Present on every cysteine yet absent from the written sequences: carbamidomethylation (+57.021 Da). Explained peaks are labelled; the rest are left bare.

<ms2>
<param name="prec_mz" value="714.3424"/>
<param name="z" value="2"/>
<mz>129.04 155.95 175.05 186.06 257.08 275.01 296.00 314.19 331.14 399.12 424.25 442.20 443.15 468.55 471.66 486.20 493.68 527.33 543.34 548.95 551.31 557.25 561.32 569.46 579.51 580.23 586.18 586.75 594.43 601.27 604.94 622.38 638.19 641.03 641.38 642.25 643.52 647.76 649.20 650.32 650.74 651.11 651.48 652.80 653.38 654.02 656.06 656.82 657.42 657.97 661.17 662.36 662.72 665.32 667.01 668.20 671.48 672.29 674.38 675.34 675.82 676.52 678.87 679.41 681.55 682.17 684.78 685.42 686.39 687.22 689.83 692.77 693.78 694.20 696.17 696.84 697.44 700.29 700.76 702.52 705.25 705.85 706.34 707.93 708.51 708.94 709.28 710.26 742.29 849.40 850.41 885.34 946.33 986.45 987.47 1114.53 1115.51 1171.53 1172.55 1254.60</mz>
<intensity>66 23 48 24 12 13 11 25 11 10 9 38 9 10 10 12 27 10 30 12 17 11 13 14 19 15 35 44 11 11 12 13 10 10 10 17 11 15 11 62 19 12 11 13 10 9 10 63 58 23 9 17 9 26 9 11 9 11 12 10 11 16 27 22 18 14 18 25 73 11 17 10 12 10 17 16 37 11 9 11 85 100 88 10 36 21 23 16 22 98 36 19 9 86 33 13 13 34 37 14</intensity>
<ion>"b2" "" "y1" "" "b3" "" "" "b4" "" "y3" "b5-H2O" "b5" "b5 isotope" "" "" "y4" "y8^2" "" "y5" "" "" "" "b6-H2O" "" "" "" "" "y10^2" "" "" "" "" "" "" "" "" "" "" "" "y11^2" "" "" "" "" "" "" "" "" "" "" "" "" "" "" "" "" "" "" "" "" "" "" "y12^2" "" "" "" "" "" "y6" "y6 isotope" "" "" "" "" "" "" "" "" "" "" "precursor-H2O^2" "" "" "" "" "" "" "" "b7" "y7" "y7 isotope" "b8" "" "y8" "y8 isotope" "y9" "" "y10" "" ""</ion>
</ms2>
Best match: AGKGQHYE(me)GSSHR
Confidence in the match: 0.90
Formula: C59H90N22O20
Calculated monoisotopic mass: 1426.6702 Da
Intensity explained: 41%
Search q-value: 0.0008
Protein's organism: Homo sapiens
Stretches of unproven order: S11-H12

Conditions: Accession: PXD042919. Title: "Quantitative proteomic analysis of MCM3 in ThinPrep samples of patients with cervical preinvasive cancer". Sample organism: Homo sapiens. The sample: material: cervical cytology cells (ThinPrep liquid-based sample); method: Orbitrap Fusion, DDA. Digestion enzyme: trypsin. The fragment scans are low resolution (about ±0.5 m/z).